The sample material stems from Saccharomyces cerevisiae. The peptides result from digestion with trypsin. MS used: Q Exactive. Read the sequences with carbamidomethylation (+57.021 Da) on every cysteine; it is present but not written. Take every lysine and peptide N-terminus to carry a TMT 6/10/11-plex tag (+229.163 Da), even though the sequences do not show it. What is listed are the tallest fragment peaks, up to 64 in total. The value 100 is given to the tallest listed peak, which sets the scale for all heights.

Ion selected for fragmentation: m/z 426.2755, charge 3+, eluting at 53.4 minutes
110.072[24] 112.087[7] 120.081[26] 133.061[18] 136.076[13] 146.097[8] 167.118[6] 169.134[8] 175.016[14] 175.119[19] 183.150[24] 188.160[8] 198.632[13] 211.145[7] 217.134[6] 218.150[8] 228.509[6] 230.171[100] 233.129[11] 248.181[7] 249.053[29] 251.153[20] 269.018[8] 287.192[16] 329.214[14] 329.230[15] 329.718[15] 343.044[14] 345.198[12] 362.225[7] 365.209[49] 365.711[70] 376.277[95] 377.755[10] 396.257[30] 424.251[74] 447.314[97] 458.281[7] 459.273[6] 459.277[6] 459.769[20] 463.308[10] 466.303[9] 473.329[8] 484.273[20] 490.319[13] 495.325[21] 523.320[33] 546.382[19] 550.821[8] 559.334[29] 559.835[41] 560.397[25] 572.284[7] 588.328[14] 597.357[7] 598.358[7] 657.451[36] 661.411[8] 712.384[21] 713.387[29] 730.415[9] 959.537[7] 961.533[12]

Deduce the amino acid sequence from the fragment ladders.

Since the precursor at m/z 426.2755 has charge 3+, its neutral mass is 1275.805 Da.

From a start of water plus a proton (19.018), the y ions read from the C-terminal end:
y1 376.277: +357.259 = K(+229.16)
y2 447.314: +71.037 = A
y3 560.397: +113.083 = L/I
y4 657.451: +97.054 = P
Last y ion to MH+: 619.36 = an unread stretch

Series: b; read from: N-terminus; start: a proton (1.007):
b1 287.192: +286.185 = G with the terminal +229.16
b2 424.251: +137.059 = H
b3 523.320: +99.069 = V

Across the two ladders, b 523.320 to the complement of y 657.451: 97.05 = P

The peptide comes out as GHVPPIAK, calculated mass 1275.807 Da. Caveat: nothing in these steps tells L from I.

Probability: 0.99
Matched peaks:
  110.072 immonium H
  230.171 whole tag
  287.192 b(1)
  329.230 y(4)^2+
  376.277 y(1)
  377.755 y(5)^2+
  396.257 a(2)
  424.251 b(2)
  447.314 y(2)
  495.325 a(3)
  523.320 b(3)
  560.397 y(3)
  657.451 y(4)